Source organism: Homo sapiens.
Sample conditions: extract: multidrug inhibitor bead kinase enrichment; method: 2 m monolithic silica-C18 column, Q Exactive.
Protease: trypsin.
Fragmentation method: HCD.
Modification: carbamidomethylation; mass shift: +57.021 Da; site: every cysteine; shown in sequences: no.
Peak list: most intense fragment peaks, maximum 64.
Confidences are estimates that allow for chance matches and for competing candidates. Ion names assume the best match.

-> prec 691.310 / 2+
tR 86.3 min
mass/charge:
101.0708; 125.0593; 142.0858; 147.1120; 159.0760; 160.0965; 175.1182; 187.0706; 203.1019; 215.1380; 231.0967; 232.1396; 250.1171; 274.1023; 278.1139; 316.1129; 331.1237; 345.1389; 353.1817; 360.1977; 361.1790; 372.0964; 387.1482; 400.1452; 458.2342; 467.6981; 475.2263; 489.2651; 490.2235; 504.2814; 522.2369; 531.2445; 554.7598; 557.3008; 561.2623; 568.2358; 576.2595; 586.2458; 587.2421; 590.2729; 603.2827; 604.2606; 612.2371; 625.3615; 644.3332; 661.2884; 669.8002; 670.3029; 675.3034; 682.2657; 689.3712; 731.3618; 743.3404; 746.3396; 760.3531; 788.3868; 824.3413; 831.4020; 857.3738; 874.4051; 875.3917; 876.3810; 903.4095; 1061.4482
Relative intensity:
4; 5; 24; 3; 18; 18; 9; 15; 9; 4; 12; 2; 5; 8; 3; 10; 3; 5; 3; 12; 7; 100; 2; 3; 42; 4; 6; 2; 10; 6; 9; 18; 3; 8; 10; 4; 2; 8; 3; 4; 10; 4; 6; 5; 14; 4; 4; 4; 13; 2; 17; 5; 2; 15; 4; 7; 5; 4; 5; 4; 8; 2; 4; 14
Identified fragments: 175.1182 = y1 +R; 360.1977 = y3 +GQ; 475.2263 = y4 +D; 604.2606 = y5 +Q(deam); 874.4051 = y7 +NR; 576.2595 = y9 2+ +NY; 231.0967 = b2 +TE; 345.1389 = b3 +N; 587.2421 = y5-NH3; 743.3404 = y6-NH3; 857.3738 = y7-NH3; 203.1019 = a2; 101.0708 = imm. Q
Call: TENYNRQ(deam)DGQR
Est. probability: 0.70
Lower-ranked matches: TENYNRQDGQ(deam)R [0.10]; TENYNR(cit)QDGQR [0.05]
Taxon: Homo sapiens